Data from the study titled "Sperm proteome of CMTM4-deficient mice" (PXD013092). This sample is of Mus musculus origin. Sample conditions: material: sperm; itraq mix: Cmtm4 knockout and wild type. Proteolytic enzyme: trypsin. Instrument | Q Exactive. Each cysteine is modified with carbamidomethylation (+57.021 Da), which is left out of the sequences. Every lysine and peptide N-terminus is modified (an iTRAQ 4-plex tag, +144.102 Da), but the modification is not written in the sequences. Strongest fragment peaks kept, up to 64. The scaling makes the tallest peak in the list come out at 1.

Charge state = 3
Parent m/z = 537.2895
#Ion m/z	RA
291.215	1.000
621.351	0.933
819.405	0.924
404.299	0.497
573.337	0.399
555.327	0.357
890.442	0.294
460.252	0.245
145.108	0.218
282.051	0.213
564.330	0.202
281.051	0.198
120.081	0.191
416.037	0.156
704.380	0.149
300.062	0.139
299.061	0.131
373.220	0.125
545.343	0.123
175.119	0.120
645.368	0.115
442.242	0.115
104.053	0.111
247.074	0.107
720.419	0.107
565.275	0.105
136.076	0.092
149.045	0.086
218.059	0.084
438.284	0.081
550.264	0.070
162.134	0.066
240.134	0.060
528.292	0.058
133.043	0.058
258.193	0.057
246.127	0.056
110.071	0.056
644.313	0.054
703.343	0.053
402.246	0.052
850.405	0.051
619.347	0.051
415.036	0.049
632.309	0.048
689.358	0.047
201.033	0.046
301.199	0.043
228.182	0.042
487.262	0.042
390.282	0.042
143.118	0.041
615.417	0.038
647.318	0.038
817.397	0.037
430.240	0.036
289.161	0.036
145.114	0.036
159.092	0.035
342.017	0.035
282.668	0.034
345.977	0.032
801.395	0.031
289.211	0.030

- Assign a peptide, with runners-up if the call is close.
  {"IDSLMN[+0.9840]AVGCLK": "confident"}

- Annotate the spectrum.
  - immonium M, 104.053
- immonium C(cam), 133.043
- tag ion, 145.108
- int(GC), 218.059
- int(MN[+0.9840]), 247.074
- b1, 258.193
- y3²⁺, 282.668
- y1, 291.215
- b2, 373.220
- y2, 404.299
- b3-H2O, 442.242
- b3, 460.252
- a4, 545.343
- b4-H2O, 555.327
- y3, 564.330
- b4, 573.337
- y4, 621.351
- b5, 704.380
- y5, 720.419
- b6-H2O, 801.395
- b6, 819.405
- b7, 890.442

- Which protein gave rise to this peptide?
  Outer dense fiber protein 2 (Odf2, A3KGV1), residues 127 to 138 (not unique: other genes encoding it, 1).